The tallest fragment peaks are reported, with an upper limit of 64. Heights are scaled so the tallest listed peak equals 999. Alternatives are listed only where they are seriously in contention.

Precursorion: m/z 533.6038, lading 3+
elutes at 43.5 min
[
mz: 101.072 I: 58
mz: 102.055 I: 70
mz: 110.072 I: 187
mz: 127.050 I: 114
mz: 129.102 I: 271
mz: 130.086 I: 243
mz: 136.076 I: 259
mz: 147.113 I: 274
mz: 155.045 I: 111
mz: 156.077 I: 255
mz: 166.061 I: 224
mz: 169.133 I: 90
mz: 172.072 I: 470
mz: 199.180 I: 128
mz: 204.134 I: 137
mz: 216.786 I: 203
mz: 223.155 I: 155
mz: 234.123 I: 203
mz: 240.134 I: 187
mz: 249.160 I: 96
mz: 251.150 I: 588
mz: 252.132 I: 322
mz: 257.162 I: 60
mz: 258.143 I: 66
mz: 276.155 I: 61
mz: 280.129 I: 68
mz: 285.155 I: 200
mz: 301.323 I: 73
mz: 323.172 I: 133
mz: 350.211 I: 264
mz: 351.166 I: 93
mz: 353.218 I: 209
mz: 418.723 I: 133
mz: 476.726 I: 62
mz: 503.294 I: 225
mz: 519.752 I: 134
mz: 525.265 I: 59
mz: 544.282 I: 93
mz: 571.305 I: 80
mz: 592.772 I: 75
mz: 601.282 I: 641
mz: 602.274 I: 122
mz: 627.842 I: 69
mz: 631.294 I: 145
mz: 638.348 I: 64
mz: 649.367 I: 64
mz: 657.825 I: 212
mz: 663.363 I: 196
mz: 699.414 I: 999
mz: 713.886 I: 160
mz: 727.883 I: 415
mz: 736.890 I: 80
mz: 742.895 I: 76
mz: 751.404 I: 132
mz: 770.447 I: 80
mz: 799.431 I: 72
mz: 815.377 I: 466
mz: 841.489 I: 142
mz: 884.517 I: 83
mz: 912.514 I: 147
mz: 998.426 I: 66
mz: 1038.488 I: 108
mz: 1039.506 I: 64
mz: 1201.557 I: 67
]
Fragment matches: 101.072: Imm-Q; 129.102: y1-18; 130.086: y1-17; 136.076: Imm-Y; 147.113: y1; 155.045: b2-17; 172.072: b2; 204.134: y2; 240.134: y4^2; 257.162: a3; 285.155: b3; 418.723: y7^2; 519.752: y9^2; 544.282: b5-17; 592.772: y10-17^2; 601.282: y10^2; 657.825: y11^2; 1038.488: y9; 1201.557: y10
Best hit: GNLIYSDNRSFQGK
Est. probability: 99%
Mods: none; Precursor mass error: +2.9 ppm; Bond coverage: 8 of 13; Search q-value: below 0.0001; Protein match: Glutamate receptor ionotropic, NMDA 2A (Grin2a, P35436); Residues: 939-952; Residues the ladder does not order: G1-N2, S6-D7, N8-S10, F11-Q12

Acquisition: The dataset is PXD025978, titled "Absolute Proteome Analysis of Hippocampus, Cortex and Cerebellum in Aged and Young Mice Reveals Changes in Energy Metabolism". The biological material was derived from Mus musculus. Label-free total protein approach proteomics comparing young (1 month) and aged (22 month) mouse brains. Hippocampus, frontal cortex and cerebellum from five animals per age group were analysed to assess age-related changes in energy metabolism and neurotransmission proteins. Sample conditions: strain: C57BL/10J; extract: SDS lysate, MED FASP LysC and trypsin digest. The peptides come from proteins digested with trypsin. MS2 spectra: HCD, acquired on Q Exactive HF.